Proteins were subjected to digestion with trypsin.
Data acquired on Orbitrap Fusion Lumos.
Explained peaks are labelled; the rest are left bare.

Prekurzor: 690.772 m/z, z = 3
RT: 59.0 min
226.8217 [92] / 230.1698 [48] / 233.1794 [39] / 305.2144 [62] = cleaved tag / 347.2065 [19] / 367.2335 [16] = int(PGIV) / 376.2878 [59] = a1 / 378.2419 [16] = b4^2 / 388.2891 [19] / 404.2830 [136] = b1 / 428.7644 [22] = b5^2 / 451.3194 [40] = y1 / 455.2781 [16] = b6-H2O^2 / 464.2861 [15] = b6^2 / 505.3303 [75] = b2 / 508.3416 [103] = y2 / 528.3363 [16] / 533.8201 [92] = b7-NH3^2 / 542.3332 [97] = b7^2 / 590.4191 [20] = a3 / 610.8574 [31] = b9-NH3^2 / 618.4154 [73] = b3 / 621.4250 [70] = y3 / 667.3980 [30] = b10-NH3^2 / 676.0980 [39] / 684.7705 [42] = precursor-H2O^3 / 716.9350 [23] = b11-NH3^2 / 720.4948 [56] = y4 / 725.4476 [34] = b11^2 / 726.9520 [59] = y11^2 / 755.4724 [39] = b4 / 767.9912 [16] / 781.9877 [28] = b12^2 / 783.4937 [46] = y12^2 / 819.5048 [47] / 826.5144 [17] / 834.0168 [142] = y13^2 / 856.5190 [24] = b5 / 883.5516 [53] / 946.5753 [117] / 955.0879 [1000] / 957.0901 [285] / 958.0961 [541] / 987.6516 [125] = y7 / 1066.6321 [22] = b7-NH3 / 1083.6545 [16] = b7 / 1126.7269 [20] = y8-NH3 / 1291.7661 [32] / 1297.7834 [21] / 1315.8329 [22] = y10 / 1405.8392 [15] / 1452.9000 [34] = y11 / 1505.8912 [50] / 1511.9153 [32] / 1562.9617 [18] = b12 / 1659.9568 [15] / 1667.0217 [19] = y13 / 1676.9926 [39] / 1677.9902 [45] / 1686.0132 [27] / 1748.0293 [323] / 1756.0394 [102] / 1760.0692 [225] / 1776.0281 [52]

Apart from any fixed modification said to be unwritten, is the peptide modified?
Yes, list a TMTpro tag on the N-terminus and a TMTpro tag on K14.

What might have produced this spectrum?
1) (tmtpro)-VTIHTARPGIVIGK(tmtpro) (prob. 0.99)

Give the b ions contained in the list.
b1, b2, b3, b4, b5, b6, b7, b11 and b12.

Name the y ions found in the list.
y1, y2, y3, y4, y7, y10, y11, y12 and y13.